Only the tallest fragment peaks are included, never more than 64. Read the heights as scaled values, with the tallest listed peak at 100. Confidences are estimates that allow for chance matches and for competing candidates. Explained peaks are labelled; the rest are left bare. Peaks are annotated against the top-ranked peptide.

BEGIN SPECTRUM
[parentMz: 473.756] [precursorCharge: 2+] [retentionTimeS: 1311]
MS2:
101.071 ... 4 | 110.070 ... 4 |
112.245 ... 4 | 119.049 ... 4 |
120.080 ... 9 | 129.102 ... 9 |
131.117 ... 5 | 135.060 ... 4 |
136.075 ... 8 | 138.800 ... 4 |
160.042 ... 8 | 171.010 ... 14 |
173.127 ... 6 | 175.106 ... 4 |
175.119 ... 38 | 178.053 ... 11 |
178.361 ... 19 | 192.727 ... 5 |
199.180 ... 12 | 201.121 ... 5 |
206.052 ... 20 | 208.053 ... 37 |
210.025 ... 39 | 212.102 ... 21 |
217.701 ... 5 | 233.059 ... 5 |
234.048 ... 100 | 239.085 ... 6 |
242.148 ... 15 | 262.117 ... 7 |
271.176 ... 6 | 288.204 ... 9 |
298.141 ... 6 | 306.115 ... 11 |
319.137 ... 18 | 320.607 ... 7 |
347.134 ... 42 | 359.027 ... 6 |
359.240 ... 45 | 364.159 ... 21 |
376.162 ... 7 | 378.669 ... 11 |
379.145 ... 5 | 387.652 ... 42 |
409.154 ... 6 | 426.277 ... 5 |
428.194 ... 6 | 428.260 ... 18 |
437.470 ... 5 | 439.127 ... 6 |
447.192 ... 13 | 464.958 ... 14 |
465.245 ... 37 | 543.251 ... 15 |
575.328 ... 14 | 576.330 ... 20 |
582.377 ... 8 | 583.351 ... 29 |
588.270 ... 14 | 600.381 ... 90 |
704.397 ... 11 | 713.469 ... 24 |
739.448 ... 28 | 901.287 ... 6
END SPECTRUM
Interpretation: unknown

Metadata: Sample origin: Homo sapiens. Recorded for this sample: material: sperm; extract: acid-extracted protamines, gel bands of protamine 1 and 2. The peptides result from digestion with trypsin. The instrument used was Orbitrap Fusion Lumos.